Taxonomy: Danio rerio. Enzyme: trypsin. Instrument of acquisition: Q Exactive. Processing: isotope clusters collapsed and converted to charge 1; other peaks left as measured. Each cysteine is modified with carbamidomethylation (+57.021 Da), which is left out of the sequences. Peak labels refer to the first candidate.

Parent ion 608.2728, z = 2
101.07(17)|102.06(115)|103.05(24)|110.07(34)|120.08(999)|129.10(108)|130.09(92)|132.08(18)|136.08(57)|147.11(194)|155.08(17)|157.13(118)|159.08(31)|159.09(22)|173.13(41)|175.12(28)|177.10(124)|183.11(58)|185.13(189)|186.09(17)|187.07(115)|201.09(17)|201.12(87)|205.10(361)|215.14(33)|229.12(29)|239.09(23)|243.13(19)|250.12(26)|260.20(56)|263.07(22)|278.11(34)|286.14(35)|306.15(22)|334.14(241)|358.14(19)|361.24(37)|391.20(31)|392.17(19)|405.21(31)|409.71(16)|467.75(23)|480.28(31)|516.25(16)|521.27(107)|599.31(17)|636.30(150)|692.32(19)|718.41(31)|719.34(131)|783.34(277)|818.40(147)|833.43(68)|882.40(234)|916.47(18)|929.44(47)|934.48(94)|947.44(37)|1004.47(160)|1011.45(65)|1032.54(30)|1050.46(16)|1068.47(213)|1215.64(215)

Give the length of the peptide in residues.
It has 10 residues.

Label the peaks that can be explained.
147.11: y1, 260.20: y2, 361.24: y3, 521.27: y4, 636.30: y5, 783.34: y6, 392.17: y6^2, 882.40: y7, 1011.45: y8, 1068.47: y9, 205.10: b2, 334.14: b3, 129.10: y1-18, 130.09: y1-17, 719.34: y6-64, 818.40: y7-64, 947.44: y8-64, 1004.47: y9-64, 1050.46: y9-18, 177.10: a2, 306.15: a3, 159.08: internal GE-28, 187.07: internal GE, 201.12: internal EV-28, 215.14: internal TI, 229.12: internal EV, 263.07: internal M[Oxidation]D, 286.14: internal GEV, 102.06: E immonium, 120.08: F immonium

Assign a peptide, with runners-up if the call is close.
FGEVM[Oxidation]DCTIK (very high)

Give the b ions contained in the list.
b2 and b3.

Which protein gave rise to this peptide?
Heterogeneous nuclear ribonucleoprotein A/B (hnrnpabb, Q6NYA1), residues 68 to 77.